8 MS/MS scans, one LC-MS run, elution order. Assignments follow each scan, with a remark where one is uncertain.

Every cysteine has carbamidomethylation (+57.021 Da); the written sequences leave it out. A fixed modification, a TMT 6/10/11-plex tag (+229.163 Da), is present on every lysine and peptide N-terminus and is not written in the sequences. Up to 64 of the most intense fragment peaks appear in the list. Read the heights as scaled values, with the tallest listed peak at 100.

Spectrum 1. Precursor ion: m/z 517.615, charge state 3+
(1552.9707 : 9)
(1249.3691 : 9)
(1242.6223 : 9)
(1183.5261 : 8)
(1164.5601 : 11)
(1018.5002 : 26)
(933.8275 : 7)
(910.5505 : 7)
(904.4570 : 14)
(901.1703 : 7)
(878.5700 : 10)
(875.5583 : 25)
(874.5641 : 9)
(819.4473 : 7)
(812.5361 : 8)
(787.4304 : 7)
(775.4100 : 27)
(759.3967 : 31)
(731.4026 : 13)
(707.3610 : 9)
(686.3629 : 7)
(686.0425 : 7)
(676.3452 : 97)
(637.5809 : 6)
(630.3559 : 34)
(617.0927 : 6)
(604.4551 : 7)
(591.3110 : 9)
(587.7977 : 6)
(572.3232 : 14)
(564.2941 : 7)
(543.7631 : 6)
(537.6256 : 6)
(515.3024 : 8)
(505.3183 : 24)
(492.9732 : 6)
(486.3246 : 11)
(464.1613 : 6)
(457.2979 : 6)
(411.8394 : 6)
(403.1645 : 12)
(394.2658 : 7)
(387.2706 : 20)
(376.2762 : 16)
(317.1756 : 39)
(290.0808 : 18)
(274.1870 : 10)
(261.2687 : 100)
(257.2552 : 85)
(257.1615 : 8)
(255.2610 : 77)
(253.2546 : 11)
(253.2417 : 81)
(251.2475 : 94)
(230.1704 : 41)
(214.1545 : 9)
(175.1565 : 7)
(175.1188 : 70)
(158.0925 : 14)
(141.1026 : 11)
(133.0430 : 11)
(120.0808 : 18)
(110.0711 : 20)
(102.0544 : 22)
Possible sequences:
#1 FRNEVCELVR [0.99]
Peaks accounted for:
| m/z | ion |
|---|---|
| 102.0544 | imm. E |
| 120.0808 | imm. F |
| 133.0430 | imm. C(cam) |
| 158.0925 | y1-NH3 |
| 175.1188 | y1 |
| 230.1704 | tag ion |
| 257.1615 | y2-NH3 |
| 274.1870 | y2 |
| 387.2706 | y3 |
| 403.1645 | CEL internal |
| 587.7977 | y9++ |
| 630.3559 | b3-NH3 |
| 676.3452 | y5 |
| 759.3967 | b4-NH3 |
| 775.4100 | y6 |
| 904.4570 | y7 |
| 1018.5002 | y8 |
| 1164.5601 | b7 |

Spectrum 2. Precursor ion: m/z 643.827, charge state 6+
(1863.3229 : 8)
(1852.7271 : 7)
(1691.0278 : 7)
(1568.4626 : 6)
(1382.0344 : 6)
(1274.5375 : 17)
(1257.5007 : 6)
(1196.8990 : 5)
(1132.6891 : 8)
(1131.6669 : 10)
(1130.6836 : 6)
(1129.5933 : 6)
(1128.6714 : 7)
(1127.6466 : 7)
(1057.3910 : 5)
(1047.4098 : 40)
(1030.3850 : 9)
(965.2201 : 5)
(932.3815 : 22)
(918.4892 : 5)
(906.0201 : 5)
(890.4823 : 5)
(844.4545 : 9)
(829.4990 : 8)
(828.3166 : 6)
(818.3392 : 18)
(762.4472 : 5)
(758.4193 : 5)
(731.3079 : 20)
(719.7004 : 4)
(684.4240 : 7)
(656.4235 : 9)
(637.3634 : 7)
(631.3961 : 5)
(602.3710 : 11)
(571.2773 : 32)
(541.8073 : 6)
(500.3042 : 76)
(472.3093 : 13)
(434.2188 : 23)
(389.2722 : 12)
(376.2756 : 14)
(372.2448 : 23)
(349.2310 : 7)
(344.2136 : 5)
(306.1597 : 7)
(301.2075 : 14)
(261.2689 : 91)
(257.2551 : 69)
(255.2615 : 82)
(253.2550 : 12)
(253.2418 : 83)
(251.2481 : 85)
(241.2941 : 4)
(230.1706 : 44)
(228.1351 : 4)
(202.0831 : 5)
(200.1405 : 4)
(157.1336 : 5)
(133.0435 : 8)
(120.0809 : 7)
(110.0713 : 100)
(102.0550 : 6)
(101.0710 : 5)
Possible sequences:
#1 AAQHELEKDEGDKFNALNLDNSCHQMR [0.90]
Peaks accounted for:
| m/z | ion |
|---|---|
| 101.0710 | imm. Q |
| 102.0550 | imm. E |
| 110.0713 | imm. H |
| 120.0809 | imm. F |
| 133.0435 | imm. C(cam) |
| 230.1706 | tag ion |
| 301.2075 | b1 |
| 306.1597 | y2 |
| 372.2448 | b2 |
| 434.2188 | y3 |
| 472.3093 | a3 |
| 500.3042 | b3 |
| 571.2773 | y4 |
| 637.3634 | b4 |
| 731.3079 | y5 |
| 818.3392 | y6 |
| 932.3815 | y7 |
| 1030.3850 | y8-NH3 |
| 1047.4098 | y8 |
| 1257.5007 | y10-NH3 |
| 1274.5375 | y10 |

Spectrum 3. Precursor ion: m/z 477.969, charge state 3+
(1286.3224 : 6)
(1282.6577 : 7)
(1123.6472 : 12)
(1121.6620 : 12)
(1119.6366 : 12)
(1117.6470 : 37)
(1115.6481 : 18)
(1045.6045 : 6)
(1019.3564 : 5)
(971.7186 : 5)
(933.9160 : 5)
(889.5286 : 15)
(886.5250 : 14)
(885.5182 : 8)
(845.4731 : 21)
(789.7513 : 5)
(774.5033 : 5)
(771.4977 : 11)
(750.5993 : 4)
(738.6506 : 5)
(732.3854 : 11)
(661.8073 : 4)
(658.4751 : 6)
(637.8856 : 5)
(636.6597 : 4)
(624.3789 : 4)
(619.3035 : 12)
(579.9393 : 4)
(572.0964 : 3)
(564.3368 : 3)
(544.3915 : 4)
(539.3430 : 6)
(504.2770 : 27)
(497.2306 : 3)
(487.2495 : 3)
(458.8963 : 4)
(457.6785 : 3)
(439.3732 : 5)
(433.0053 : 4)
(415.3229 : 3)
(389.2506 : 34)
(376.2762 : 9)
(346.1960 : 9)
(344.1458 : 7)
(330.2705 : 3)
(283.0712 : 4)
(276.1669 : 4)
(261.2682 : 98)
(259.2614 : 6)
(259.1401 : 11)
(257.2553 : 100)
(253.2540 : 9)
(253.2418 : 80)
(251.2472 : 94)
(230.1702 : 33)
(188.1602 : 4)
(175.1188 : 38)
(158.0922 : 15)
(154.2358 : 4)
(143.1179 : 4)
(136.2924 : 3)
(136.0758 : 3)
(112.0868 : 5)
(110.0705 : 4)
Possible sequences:
#1 KLIDDLTR [0.99]
Peaks accounted for:
| m/z | ion |
|---|---|
| 112.0868 | imm. R-NH3 |
| 158.0922 | y1-NH3 |
| 175.1188 | y1 |
| 230.1702 | tag ion |
| 259.1401 | y2-NH3 |
| 276.1669 | y2 |
| 389.2506 | y3 |
| 487.2495 | y4-NH3 |
| 504.2770 | y4 |
| 619.3035 | y5 |
| 732.3854 | y6 |
| 845.4731 | y7 |

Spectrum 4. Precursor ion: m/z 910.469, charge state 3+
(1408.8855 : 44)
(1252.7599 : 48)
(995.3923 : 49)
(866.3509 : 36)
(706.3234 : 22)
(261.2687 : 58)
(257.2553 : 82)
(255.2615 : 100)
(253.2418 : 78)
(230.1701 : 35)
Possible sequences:
#1 GCCVCEPNDGPGIKITLPQR [0.60]
Peaks accounted for:
| m/z | ion |
|---|---|
| 230.1701 | tag ion |
| 706.3234 | b4 |
| 866.3509 | b5 |
| 995.3923 | b6 |
| 1408.8855 | y11 |

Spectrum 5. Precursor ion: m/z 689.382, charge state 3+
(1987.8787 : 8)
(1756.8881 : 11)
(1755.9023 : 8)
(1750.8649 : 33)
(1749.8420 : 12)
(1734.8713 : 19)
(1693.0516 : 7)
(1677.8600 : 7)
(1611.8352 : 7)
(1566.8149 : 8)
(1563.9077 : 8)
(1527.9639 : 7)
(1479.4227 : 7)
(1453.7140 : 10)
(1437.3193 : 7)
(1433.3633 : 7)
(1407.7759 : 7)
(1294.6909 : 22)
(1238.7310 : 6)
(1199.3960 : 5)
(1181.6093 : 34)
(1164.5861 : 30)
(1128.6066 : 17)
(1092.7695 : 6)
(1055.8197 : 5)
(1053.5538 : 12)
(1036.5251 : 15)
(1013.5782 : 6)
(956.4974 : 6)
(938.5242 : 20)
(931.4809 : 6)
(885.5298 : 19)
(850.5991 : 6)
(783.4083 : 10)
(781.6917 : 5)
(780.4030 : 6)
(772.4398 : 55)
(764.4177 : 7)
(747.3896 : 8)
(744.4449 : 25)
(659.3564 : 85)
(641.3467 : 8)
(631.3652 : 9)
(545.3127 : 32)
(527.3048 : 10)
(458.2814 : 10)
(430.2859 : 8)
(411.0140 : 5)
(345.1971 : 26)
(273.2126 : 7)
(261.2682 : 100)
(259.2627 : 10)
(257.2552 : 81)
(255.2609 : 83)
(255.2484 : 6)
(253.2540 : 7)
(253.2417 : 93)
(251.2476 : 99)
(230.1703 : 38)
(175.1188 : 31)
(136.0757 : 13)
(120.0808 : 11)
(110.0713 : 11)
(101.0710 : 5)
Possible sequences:
#1 DLSNLIQDYKQDR [0.99]
Peaks accounted for:
| m/z | ion |
|---|---|
| 101.0710 | imm. Q |
| 136.0757 | imm. Y |
| 175.1188 | y1 |
| 230.1703 | tag ion |
| 345.1971 | b1 |
| 430.2859 | a2 |
| 458.2814 | b2 |
| 527.3048 | b3-H2O |
| 545.3127 | b3 |
| 631.3652 | a4 |
| 641.3467 | b4-H2O |
| 659.3564 | b4 |
| 744.4449 | a5 |
| 764.4177 | QDYK internal |
| 772.4398 | b5 |
| 885.5298 | b6 |
| 938.5242 | y5 |
| 1013.5782 | b7 |
| 1036.5251 | y6-NH3 |
| 1053.5538 | y6 |
| 1128.6066 | b8 |
| 1164.5861 | y7-NH3 |
| 1181.6093 | y7 |
| 1294.6909 | y8 |
| 1407.7759 | y9 |

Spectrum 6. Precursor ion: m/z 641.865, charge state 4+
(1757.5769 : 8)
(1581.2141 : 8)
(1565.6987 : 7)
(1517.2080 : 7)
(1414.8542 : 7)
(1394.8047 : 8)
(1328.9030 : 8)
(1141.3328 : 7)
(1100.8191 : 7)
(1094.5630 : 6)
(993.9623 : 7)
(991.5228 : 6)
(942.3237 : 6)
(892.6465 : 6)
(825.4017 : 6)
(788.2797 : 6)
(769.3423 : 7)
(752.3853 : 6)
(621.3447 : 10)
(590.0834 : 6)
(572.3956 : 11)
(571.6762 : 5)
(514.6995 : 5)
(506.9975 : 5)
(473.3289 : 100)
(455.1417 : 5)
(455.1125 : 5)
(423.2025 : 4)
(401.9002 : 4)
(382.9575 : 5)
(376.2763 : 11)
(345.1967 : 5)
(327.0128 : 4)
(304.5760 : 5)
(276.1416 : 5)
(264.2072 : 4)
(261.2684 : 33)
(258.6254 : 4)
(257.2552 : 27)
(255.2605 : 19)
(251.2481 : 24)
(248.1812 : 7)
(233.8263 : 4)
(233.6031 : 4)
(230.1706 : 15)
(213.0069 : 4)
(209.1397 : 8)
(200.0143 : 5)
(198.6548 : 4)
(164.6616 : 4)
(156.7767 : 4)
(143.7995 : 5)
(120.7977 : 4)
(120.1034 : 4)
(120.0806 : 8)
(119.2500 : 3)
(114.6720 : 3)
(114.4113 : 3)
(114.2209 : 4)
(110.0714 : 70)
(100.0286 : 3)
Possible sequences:
#1 DYLMEKDFIEIHVPK [0.90]
Peaks accounted for:
| m/z | ion |
|---|---|
| 110.0714 | imm. H |
| 120.0806 | imm. F |
| 230.1706 | tag ion |
| 345.1967 | b1 |
| 376.2763 | y1 |
| 473.3289 | y2 |
| 572.3956 | y3 |
| 621.3447 | b3 |
| 752.3853 | b4 |

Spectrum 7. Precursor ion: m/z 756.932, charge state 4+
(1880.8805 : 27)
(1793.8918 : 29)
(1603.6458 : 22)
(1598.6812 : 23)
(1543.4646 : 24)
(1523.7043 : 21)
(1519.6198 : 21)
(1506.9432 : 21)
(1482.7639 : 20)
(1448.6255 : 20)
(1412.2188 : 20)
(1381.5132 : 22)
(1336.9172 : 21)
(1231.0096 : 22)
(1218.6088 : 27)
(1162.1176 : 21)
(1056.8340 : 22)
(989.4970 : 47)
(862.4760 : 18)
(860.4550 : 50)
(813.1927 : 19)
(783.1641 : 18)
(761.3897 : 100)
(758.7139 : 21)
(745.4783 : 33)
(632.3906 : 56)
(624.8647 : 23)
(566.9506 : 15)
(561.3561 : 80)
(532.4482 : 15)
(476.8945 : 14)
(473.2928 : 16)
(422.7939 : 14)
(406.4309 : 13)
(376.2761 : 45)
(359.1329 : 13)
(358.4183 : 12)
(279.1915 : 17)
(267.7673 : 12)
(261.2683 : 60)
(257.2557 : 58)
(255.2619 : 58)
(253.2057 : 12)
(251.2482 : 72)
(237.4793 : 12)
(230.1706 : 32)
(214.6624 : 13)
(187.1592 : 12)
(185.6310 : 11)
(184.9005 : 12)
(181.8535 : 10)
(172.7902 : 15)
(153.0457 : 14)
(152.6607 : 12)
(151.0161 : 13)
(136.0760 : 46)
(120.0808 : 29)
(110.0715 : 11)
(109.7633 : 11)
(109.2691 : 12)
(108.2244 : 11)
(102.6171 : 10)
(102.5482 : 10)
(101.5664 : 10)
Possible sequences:
#1 VTSDEVELDKLSTYQILANAK [0.90]
Peaks accounted for:
| m/z | ion |
|---|---|
| 136.0760 | imm. Y |
| 230.1706 | tag ion |
| 376.2761 | y1 |
| 561.3561 | y3 |
| 632.3906 | y4 |
| 745.4783 | y5 |
| 761.3897 | b5 |
| 860.4550 | b6 |
| 989.4970 | b7 |

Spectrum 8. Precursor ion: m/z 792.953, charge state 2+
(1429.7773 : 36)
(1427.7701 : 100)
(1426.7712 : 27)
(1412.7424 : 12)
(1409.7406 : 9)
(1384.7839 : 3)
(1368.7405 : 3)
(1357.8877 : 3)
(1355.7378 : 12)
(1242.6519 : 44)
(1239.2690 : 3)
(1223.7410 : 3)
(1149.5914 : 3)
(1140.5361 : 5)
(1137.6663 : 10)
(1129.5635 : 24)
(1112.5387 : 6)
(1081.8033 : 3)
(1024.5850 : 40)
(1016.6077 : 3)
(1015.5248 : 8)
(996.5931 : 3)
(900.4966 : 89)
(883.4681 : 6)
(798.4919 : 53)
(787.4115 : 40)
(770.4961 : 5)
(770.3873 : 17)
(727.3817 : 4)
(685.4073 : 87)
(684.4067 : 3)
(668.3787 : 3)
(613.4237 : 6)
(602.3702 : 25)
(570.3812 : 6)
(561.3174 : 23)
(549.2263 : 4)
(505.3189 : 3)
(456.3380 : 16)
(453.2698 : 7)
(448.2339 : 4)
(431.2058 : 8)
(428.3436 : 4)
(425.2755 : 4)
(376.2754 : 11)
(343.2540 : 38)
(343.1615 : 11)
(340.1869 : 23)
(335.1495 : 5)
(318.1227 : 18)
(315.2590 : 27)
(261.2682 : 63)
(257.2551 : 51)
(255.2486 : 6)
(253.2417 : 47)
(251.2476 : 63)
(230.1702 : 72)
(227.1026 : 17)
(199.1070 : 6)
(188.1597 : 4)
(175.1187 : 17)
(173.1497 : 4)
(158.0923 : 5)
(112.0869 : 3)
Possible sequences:
#1 LINDLPELLCR [0.99]
Peaks accounted for:
| m/z | ion |
|---|---|
| 112.0869 | imm. R-NH3 |
| 158.0923 | y1-NH3 |
| 175.1187 | y1 |
| 199.1070 | PE-CO internal |
| 227.1026 | PE internal |
| 230.1702 | tag ion |
| 315.2590 | a1 |
| 318.1227 | y2-NH3 |
| 335.1495 | y2 |
| 340.1869 | LPE internal |
| 343.1615 | IND internal |
| 343.2540 | b1 |
| 428.3436 | a2 |
| 431.2058 | y3-NH3 |
| 448.2339 | y3 |
| 453.2698 | LPEL internal |
| 456.3380 | b2 |
| 561.3174 | y4 |
| 570.3812 | b3 |
| 668.3787 | b4-NH3 |
| 685.4073 | b4 |
| 770.3873 | y6-NH3 |
| 770.4961 | a5 |
| 787.4115 | y6 |
| 798.4919 | b5 |
| 883.4681 | y7-NH3 |
| 900.4966 | y7 |
| 996.5931 | a7 |
| 1015.5248 | y8 |
| 1024.5850 | b7 |
| 1112.5387 | y9-NH3 |
| 1129.5635 | y9 |
| 1137.6663 | b8 |
| 1242.6519 | y10 |

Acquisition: Species of origin: Mytilus galloprovincialis. Mediterranean mussels were exposed for 7 and 28 days to seawater (control), an acetone solvent control, or 10 µg/L of the flame retardant TDCPP, and their gill proteomes were compared. Gill protein pools from the six treatments were labelled with TMT 6-plex, with one pool per treatment in each of three multiplexed experiments. Each experiment was split into eight high-pH reversed-phase fractions. Conditions of this sample: run type: fraction series; material: gills; mixed conditions: control, solvent control (acetone) and TDCPP 10 µg/L at 7 and 28 days; extract: high pH reversed-phase peptide fraction; fraction: fraction 5. The sample was digested using trypsin. Mass spectrometer used: LTQ Orbitrap Elite.